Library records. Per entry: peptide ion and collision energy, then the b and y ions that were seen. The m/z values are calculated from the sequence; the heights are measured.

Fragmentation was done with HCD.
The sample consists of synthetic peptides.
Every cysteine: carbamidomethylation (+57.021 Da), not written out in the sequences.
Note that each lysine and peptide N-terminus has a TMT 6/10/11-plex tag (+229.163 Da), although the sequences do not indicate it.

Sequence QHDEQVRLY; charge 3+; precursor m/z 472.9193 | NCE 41
182.0812; 6 y1,
226.1368; 6 y3 2+,
248.1475; 23 b2 2+,
295.1652; 5 y2,
305.6609; 43 b3 2+,
358.2288; 100 b1,
370.1823; 12 b4 2+,
451.2664; 12 y3,
495.2877; 21 b2,
530.2645; 2 y8 2+,
550.3348; 21 y4,
561.7963; 2 b7 2+,
610.3146; 16 b3,
678.3933; 22 y5,
739.3572; 7 b4,
807.4359; 18 y6,
867.4158; 3 b5,
922.4629; 15 y7,
1059.5217; 1 y8

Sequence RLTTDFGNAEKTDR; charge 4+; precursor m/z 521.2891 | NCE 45
175.1190; 84 y1,
193.6393; 12 b1 2+,
250.1813; 1 b2 2+,
290.1459; 5 y2,
300.7052; 2 b3 2+,
351.2290; 5 b4 2+,
374.7294; 11 y4 2+,
386.2713; 7 b1,
391.1936; 9 y3,
408.7425; 100 b5 2+,
439.2507; 5 y5 2+,
474.7692; 8 y6 2+,
482.2767; 4 b6 2+,
510.7874; 20 b7 2+,
531.7907; 7 y7 2+,
560.3014; 22 y8 2+,
567.8089; 29 b8 2+,
603.3275; 7 b9 2+,
633.8356; 17 y9 2+,
636.6791; 5 b13 3+,
667.8488; 4 b10 2+,
691.3491; 5 y10 2+,
701.4507; 3 b4,
741.8729; 3 y11 2+,
792.3968; 2 y12 2+,
816.4777; 14 b5,
1020.5676; 4 b7,
1134.6105; 2 b8

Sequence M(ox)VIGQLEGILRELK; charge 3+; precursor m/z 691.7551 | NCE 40
376.2757; 47 y1,
377.2056; 21 b1,
476.2740; 11 b2,
489.3598; 37 y2,
529.3502; 100 y7 2+,
589.3581; 11 b3,
618.4024; 47 y3,
646.3796; 5 b4,
650.4135; 11 y9 2+,
714.4428; 11 y10 2+,
742.9536; 42 y11 2+,
774.4381; 16 b5,
799.4955; 47 y12 2+,
849.0298; 47 y13 2+,
887.5876; 5 y5,
1057.6931; 11 y7,
1073.5863; 5 b8,
1186.7357; 11 y8,
1299.8197; 11 y9,
1484.8998; 16 y11,
1697.0522; 11 y13

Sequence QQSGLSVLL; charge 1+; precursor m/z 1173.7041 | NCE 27
358.2288; 17 b1,
486.2874; 25 b2,
573.3194; 21 b3,
630.3409; 14 b4,
743.4249; 52 b5,
816.4825; 5 y8,
830.4570; 52 b6,
929.5254; 100 b7,
1042.6094; 97 b8